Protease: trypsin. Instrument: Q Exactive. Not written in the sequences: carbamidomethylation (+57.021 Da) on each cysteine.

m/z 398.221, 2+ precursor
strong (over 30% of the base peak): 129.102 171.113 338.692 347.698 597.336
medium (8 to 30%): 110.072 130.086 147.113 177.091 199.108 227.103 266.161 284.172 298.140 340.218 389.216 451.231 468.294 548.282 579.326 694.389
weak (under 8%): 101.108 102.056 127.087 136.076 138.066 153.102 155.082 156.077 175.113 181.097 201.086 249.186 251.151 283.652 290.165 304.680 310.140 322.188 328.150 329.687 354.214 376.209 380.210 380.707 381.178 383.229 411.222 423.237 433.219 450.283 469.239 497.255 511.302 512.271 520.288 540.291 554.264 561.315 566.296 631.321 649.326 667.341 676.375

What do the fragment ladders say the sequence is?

At charge 2+, a precursor m/z of 398.221 gives a neutral mass of 794.427 Da.

y ions in order from the C-terminus, measured from water plus a proton (19.018):
y1 147.113: +128.095 = K
y2 284.172: +137.059 = H
y4 468.294: +184.122 = possibly A + L/I
y5 597.336: +129.042 = E
y6 694.389: +97.053 = P
Difference between MH+ and the last y ion: 101.05 = T

The b ladder begins at 1.007 (a proton) and is read from the N-terminus:
b2 199.108: +198.101 = possibly P + T
b3 328.150: +129.042 = E
b5 512.271: +184.121 = possibly A + L/I
b6 649.326: +137.055 = H
Subtract the last b ion from the whole peptide (MH+, less water): 128.10 = K

From these steps alone: TPE<184.121>HK.

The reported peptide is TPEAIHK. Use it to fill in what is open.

The gap of 184.121 is AI, calculated 184.121.
Total: 794.429 Da calculated, 794.427 Da from the precursor.

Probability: 0.98
Fragment assignments:
101.108	immonium K
102.056	immonium E
110.072	immonium H
129.102	y1-H2O
130.086	y1-NH3
147.113	y1
171.113	a2
181.097	b2-H2O
199.108	b2
201.086	EA internal
227.103	PE internal
251.151	IH internal
266.161	y2-H2O
284.172	y2
290.165	y5-H2O++
298.140	PEA internal
310.140	b3-H2O
322.188	AIH internal
328.150	b3
338.692	y6-H2O++
347.698	y6++
381.178	b4-H2O
389.216	prec-H2O++
411.222	PEAI internal
450.283	y4-H2O
451.231	EAIH internal
468.294	y4
512.271	b5
548.282	PEAIH internal
579.326	y5-H2O
597.336	y5
631.321	b6-H2O
649.326	b6
676.375	y6-H2O
694.389	y6